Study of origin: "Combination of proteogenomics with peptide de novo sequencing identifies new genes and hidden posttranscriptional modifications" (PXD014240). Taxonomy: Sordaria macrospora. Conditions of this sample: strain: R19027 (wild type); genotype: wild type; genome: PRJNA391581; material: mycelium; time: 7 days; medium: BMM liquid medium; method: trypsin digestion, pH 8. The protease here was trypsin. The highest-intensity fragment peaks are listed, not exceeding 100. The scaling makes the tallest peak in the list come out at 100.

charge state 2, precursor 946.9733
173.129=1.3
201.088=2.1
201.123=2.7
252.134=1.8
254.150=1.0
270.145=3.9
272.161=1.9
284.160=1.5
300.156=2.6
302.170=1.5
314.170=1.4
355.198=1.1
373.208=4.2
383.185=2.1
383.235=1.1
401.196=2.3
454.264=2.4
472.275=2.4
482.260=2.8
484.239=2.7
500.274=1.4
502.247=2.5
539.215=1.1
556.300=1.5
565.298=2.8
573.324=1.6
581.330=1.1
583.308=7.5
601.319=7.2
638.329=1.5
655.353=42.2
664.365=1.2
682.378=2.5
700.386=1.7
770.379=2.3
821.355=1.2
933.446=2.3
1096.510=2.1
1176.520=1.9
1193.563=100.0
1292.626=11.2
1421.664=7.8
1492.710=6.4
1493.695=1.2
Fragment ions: a2 = 173.129 | int AE = 201.088 | b2 = 201.123 | int SLA-H2O = 254.150 | b3-H2O = 270.145 | int SLA = 272.161 | int TSL-H2O = 284.160 | int AEV = 300.156 | int TSL = 302.170 | int LAE = 314.170 | int TSLA = 373.208 | b4-H2O = 383.235 | b5-H2O = 454.264 | b5 = 472.275 | int PYYD = 539.215 | a6 = 573.324 | b6-H2O = 583.308 | b6 = 601.319 | y6-NH3 = 638.329 | y6 = 655.353 | b7-H2O = 682.378 | b7 = 700.386 | y7 = 770.379 | y8 = 933.446 | y9 = 1096.510 | y10-NH3 = 1176.520 | y10 = 1193.563 | y11 = 1292.626 | y12 = 1421.664 | y13 = 1492.710
Best match: VTSLAEVPYYDPNAPTR (prob. 0.99)
Modified residues: none
Formula: C85H129N21O28
Theoretical neutral mass: 1891.9316 Da
Share of listed intensity explained: 90%
Protein: TauD/TfdA-like domain-containing protein (SMACR_12729, A0A8S8ZL79)
Order not shown by the fragments: V1-T2, S3-L4, P12-R17